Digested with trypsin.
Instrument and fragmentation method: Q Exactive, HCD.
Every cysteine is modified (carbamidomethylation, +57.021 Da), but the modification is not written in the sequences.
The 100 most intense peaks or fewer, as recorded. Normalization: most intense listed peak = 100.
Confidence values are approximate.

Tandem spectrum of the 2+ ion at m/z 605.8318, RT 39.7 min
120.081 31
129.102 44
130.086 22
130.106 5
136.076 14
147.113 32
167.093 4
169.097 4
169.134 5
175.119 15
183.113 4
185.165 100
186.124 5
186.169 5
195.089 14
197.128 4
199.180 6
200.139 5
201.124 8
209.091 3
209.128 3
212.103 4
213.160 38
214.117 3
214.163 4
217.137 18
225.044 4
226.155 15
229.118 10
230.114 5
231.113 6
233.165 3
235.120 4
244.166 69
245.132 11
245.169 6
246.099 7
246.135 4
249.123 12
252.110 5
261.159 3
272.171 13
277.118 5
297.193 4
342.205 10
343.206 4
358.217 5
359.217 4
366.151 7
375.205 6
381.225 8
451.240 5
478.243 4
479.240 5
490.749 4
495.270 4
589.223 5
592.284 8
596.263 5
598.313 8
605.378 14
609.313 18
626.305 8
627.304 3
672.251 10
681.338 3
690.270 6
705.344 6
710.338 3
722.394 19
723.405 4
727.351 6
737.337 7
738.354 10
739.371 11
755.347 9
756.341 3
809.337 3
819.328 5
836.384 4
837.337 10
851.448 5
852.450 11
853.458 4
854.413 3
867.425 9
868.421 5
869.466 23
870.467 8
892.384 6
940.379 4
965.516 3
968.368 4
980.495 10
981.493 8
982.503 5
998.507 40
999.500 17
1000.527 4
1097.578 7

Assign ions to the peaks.
y1 at 147.113, y2 at 244.166, y3 at 381.225, y4 at 495.270, y5 at 609.313, y6 at 722.394, y7 at 869.466, y8 at 998.507, y9 at 1097.578, b2 at 213.160, b3 at 342.205, y1-H2O at 129.102, y1-NH3 at 130.086, y2-H2O at 226.155, y4-NH3 at 478.243, y5-NH3 at 592.284, y8-H2O at 980.495, y8-H2O^2 at 490.749, a2 at 185.165, internal VE-CO at 201.124, internal VE at 229.118, internal FL-CO at 233.165, internal HP at 235.120, internal EF-CO at 249.123, internal NH at 252.110, internal FL at 261.159, internal EF at 277.118, internal NNH at 366.151, internal FLN at 375.205, internal LNNH at 479.240, imm(F) at 120.081, y1-H2O+i at 130.106, a2+i at 186.169, b2+i at 214.163, y2+i at 245.169, b3+i at 343.206, y7+i at 870.467, y8-H2O+i at 981.493, y8-H2O+2i at 982.503

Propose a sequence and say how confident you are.
IVEFLNNHPK
Posterior probability: 99%
Other possibilities: nothing close

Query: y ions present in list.
y1, y2, y3, y4, y5, y6, y7, y8 and y9.

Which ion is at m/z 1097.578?
You are looking at y9 at m/z 1097.578, which corresponds to the last 9 residues (VEFLNNHPK), charge 1+.